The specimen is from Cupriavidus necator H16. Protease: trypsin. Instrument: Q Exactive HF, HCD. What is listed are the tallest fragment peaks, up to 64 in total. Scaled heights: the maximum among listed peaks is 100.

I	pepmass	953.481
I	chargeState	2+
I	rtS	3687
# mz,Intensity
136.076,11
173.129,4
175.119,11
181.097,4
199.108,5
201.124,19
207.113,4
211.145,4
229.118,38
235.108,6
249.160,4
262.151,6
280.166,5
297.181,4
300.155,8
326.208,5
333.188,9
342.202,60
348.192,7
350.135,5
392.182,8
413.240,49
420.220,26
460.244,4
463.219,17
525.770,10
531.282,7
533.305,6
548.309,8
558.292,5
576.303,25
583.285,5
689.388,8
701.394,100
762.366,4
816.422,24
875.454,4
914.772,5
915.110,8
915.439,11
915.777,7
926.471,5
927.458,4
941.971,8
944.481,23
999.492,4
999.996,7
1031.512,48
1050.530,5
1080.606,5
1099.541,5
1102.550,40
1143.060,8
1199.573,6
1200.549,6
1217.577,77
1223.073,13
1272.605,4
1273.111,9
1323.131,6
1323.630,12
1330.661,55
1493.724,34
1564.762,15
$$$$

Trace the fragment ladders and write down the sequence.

The precursor, m/z 953.481 with charge state 2+, has neutral mass 1904.947 Da.

y series, reading in from the C-terminus, initial value water plus a proton (19.018):
y1 175.119: +156.101 = R
y2 262.151: +87.032 = S
y3 333.188: +71.037 = A
y4 420.220: +87.032 = S
y5 533.305: +113.085 = L/I
y7 701.394: +168.089 = a gap that may be A + P (this step gives no order)
y8 816.422: +115.028 = D
y9 944.481: +128.059 = Q
y10 1031.512: +87.031 = S
y11 1102.550: +71.038 = A
y12 1217.577: +115.027 = D
y13 1330.661: +113.084 = L/I
y14 1493.724: +163.063 = Y
y15 1564.762: +71.038 = A
From: last y ion; to: whole peptide (MH+); difference: 341.19 = a gap (residues unknown)

b ladder as read from the N-terminus, with a proton (1.007) as the base:
b2 229.118: +228.111 = a gap that may be D + L/I, or E + V, or M + P (this step gives no order)
b3 342.202: +113.084 = L/I
b4 413.240: +71.038 = A
b5 576.303: +163.063 = Y
b6 689.388: +113.085 = L/I
b 875.454: +186.066 = a gap that may be W, or A + D, or E + G (this step gives no order)

These singly charged ions give only part of the sequence: <gap 228.111>LAYLDASQD<gap 168.089>LSASR. I and L are not distinguished.

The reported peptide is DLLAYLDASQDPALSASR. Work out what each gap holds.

DL weighs 228.111, for the gap of 228.111.
PA weighs 168.090, for the gap of 168.089.
The whole peptide comes to 1904.948 Da, against 1904.947 measured.

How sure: 0.99
Annotated peaks: immonium Y at 136.076 | y1 at 175.119 | a2 at 201.124 | internal-AY-CO at 207.113 | b2 at 229.118 | internal-AY at 235.108 | y2 at 262.151 | internal-LDA at 300.155 | y3 at 333.188 | b3 at 342.202 | internal-LAY at 348.192 | internal-YLD at 392.182 | b4 at 413.240 | y4 at 420.220 | internal-AYLD at 463.219 | y5 at 533.305 | a5 at 548.309 | b5-H2O at 558.292 | b5 at 576.303 | b6 at 689.388 | y7 at 701.394 | y8 at 816.422 | b8 at 875.454 | y9-H2O at 926.471 | y9-NH3 at 927.458 | y9 at 944.481 | y10 at 1031.512 | y11 at 1102.550 | y12-H2O at 1199.573 | y12-NH3 at 1200.549 | y12 at 1217.577 | y13 at 1330.661 | y14 at 1493.724 | y15 at 1564.762